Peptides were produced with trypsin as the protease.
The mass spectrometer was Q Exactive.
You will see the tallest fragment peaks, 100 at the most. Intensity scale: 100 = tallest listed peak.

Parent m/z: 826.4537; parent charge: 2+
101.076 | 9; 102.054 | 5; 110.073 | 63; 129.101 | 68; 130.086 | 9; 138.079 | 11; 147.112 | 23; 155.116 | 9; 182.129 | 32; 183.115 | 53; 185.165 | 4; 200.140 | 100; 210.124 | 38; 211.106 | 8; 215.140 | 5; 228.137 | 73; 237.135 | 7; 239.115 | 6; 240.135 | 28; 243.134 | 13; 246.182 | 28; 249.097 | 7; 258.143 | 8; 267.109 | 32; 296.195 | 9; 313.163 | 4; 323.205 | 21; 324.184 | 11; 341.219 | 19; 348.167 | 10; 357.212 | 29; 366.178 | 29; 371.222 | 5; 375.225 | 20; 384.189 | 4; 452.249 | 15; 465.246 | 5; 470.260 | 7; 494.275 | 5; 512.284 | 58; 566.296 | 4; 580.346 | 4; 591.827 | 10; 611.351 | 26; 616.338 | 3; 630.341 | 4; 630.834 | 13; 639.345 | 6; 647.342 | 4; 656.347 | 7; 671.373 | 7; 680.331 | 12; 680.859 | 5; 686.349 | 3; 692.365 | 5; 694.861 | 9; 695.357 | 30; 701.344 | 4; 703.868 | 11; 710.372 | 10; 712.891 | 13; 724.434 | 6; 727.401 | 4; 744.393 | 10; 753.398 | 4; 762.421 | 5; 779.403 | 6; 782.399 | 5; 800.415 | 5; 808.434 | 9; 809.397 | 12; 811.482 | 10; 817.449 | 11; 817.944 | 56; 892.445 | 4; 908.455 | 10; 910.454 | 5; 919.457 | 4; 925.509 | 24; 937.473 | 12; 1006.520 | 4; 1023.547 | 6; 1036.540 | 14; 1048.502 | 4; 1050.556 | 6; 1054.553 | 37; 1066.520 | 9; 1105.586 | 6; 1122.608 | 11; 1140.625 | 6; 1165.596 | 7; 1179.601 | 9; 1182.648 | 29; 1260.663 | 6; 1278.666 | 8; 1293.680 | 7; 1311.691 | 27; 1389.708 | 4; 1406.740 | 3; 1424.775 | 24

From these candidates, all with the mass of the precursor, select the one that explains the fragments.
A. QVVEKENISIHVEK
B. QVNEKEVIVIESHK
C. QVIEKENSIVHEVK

QVIEKENSIVHEVK, candidate C.

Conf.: 0.99
Peak assignments: 102.054 (imm E) | 110.073 (imm H) | 129.101 (y1-H2O) | 130.086 (y1-NH3) | 147.112 (y1) | 200.140 (a2) | 210.124 (b2-H2O) | 211.106 (b2-NH3) | 215.140 (internal-IE-CO) | 228.137 (b2) | 237.135 (internal-VH) | 239.115 (internal-HE-CO) | 240.135 (internal-EK-H2O) | 243.134 (internal-IE) | 246.182 (y2) | 249.097 (internal-HE-H2O) | 258.143 (internal-EK) | 267.109 (internal-HE) | 323.205 (b3-H2O) | 341.219 (b3) | 348.167 (internal-VHE-H2O) | 357.212 (y3-H2O) | 366.178 (internal-VHE) | 375.225 (y3) | 452.249 (b4-H2O) | 465.246 (internal-VHEV) | 470.260 (b4) | 494.275 (y4-H2O) | 512.284 (y4) | 580.346 (b5-H2O) | 591.827 (y10++) | 611.351 (y5) | 630.341 (b11-H2O++) | 630.834 (b11-NH3++) | 639.345 (b11++) | 647.342 (y11-H2O++) | 656.347 (y11++) | 694.861 (b12-H2O++) | 695.357 (b12-NH3++) | 703.868 (b12++) | 710.372 (b6-NH3) | 712.891 (y12++) | 724.434 (y6) | 727.401 (b6) | 744.393 (b13-H2O++) | 753.398 (b13++) | 762.421 (y13++) | 817.449 (prec-H2O++) | 817.944 (prec-NH3++) | 910.454 (b8-H2O) | 925.509 (y8) | 1023.547 (b9-H2O) | 1036.540 (y9-H2O) | 1054.553 (y9) | 1122.608 (b10-H2O) | 1140.625 (b10) | 1182.648 (y10) | 1260.663 (b11-NH3) | 1293.680 (y11-H2O) | 1311.691 (y11) | 1389.708 (b12-NH3) | 1406.740 (b12) | 1424.775 (y12)